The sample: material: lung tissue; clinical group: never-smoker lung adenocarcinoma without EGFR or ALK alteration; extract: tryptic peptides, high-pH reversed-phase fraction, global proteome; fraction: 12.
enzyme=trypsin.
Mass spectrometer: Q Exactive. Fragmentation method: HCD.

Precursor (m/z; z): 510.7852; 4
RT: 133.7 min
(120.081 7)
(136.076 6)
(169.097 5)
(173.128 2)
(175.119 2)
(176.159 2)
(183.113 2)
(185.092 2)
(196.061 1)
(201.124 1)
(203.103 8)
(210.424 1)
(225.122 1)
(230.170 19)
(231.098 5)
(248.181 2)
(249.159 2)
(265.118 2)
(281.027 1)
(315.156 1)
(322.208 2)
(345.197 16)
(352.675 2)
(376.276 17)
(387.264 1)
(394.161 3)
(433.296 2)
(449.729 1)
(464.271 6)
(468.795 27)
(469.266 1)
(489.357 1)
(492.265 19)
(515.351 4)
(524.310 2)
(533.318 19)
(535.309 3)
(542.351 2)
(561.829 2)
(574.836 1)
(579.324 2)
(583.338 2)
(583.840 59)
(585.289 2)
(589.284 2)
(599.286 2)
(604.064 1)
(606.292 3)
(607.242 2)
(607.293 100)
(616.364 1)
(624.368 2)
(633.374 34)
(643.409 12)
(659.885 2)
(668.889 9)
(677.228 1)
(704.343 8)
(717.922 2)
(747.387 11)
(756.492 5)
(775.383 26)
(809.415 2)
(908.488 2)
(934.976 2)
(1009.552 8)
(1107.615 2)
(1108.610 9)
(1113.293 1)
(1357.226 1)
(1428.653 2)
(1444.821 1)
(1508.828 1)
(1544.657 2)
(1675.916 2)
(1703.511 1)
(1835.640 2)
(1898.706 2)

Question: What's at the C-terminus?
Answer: Lysine, written K.

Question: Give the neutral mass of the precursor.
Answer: 2039.112 Da, where the mass equals 4 times (m/z − 1.00728).

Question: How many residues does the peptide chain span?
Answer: Number of residues: 13.

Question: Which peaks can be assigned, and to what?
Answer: Imm-F 120.081, Imm-Y 136.076, int PA 169.097, int VT-CO 173.128, int VT-H2O 183.113, int VT 201.124, int TE-CO 203.103, intact tag 230.170, int TE 231.098, y(3)-NH3^2 322.208, b(1) 345.197, y(1) 376.276, y(4)^2 387.264, int TEY 394.161, a(2) 464.271, y(5)^2 468.795, b(2) 492.265, y(2)-NH3 515.351, y(6)-H2O^2 524.310, y(6)^2 533.318, y(7)-H2O^2 574.836, y(7)^2 583.840, b(3)-H2O 589.284, b(3) 607.293, y(8)-H2O^2 624.368, y(8)^2 633.374, y(3)-NH3 643.409, y(9)-H2O^2 659.885, y(9)^2 668.889, b(4) 704.343, a(5) 747.387, y(4)-NH3 756.492, b(5) 775.383

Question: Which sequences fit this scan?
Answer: (tmt)-DFDPAVTEYIQRK(tmt)
Confidence: almost certain

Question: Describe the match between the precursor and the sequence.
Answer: m/z calculated: 510.7846. Resulting error: +1.2 ppm.

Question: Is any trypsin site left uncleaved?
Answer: Yes, 1: after R12.

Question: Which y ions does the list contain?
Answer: y1, y4, y5, y6, y7, y8 and y9.